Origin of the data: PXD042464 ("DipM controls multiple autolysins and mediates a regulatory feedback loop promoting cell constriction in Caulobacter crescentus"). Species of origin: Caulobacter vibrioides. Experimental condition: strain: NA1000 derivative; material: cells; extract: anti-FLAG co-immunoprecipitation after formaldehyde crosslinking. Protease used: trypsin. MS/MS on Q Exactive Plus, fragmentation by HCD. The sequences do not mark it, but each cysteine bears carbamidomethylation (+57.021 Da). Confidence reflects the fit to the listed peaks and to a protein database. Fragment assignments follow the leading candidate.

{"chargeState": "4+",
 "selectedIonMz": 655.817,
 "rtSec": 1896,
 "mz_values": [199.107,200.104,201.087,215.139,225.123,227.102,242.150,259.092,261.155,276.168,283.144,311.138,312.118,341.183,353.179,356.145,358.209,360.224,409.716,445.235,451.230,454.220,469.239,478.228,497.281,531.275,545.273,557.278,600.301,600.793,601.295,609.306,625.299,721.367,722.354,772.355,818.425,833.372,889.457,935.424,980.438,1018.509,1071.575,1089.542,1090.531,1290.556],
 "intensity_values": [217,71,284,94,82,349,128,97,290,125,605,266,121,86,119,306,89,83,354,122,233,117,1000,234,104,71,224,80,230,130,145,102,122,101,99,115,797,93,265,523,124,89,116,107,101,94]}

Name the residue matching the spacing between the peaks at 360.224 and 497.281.
A difference of 137.057 is observed; it matches histidine (H), residue mass 137.059.

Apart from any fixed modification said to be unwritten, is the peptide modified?
No, there is none to report.

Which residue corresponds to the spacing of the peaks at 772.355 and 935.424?
The match is tyrosine (Y): gap 163.069, residue mass 163.063.

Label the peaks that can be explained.
int(PE-28) 199.107
int(QA) 200.104
int(AE) 201.087
int(PE) 227.102
int(IQ) 242.150
int(EE) 259.092
y2 261.155
int(FK) 276.168
a2 283.144
b2 311.138
int(PEE) 356.145
y3 360.224
y7^2 409.716
y8^2 445.235
int(KGEY) 478.228
y4 497.281
y10^2 545.273
y11-18^2 600.301
y11-17^2 600.793
y11-17^2 M+1 601.295
y11^2 609.306
y6 721.367
b6 772.355
y7 818.425
y8 889.457
b7 935.424
y9 1018.509
y10 1089.542
b10 1290.556

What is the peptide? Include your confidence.
FYFKGEYPEEIQAEAPSHHVNK [99%]

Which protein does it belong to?
Uncharacterized protein (CCNA_00111, A0A0H3C3T1), residues 217 to 238.

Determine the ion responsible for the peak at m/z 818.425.
Assignment for m/z 818.425: y7, i.e. the last 7 residues (PSHHVNK), charge 1+.